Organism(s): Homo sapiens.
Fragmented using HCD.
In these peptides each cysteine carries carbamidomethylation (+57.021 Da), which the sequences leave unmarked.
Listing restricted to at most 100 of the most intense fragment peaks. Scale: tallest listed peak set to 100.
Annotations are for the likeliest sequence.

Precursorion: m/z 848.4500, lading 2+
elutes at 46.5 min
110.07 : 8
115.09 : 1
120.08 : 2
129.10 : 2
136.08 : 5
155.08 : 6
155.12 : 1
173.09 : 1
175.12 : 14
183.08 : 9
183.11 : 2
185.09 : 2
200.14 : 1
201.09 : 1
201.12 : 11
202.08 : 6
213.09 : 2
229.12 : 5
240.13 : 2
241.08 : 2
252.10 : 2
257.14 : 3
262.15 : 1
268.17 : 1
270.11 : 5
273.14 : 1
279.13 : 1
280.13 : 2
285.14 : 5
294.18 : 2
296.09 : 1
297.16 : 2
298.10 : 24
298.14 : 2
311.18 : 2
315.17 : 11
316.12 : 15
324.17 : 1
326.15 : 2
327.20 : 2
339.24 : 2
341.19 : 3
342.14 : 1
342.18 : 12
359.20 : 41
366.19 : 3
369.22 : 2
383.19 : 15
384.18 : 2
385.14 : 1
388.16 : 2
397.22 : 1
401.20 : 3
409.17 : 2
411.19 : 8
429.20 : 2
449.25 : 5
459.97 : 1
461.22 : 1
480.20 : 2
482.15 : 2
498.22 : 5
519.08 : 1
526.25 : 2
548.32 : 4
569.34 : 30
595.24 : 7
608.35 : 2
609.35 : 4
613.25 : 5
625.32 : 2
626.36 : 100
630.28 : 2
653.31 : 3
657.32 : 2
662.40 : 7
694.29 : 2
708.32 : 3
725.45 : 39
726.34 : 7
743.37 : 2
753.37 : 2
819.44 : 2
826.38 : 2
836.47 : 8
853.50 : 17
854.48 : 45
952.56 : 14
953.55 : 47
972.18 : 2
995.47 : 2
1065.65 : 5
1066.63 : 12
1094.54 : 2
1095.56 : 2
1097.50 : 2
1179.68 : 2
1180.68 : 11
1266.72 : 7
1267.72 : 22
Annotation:
- y1 +R, 175.12
- y2 +S, 262.15
- y3 +P, 359.20
- y5 +PL, 569.34
- y6 +G, 626.36
- y7 +V, 725.45
- y8 +Q(+0.98), 854.48
- y9 +V, 953.55
- y10 +L, 1066.63
- y11 +N, 1180.68
- y12 +S, 1267.72
- b2 +EA, 201.09
- b3 +D, 316.12
- b4 +I, 429.20
- b6 +SN, 630.28
- b7 +L, 743.37
- y3-H2O, 341.19
- y3-NH3, 342.18
- y6-H2O, 608.35
- y6-NH3, 609.35
- y8-H2O, 836.47
- b2-H2O, 183.08
- b3-H2O, 298.10
- b4-H2O, 411.19
- b5-H2O, 498.22
- b6-NH3, 613.25
- b7-NH3, 726.34
- a2, 173.09
- a4, 401.20
- internal GP, 155.08
- internal IS-H2O, 183.11
- internal PS, 185.09
- internal IS, 201.12
- internal SN, 202.08
- internal DI, 229.12
- internal GPL, 268.17
- internal ISN-H2O, 297.16
- internal ISN, 315.17
- internal Q(+0.98)VGP, 383.19
Peptide: EADISNLVQ(+0.98)VGPLPSR
Conf.: 0.95
Next best: none found
Modified residues: deamidation on Q9; Formula: C73H122N20O26; Error: +0.9 ppm; Share of listed intensity explained: 75%; Protein match: Beta-glucuronidase (GUSB, P08236); Taxon: Homo sapiens; Precursor neutral mass: 1694.885 Da; Order not shown by the fragments: E1-A2, P12-L13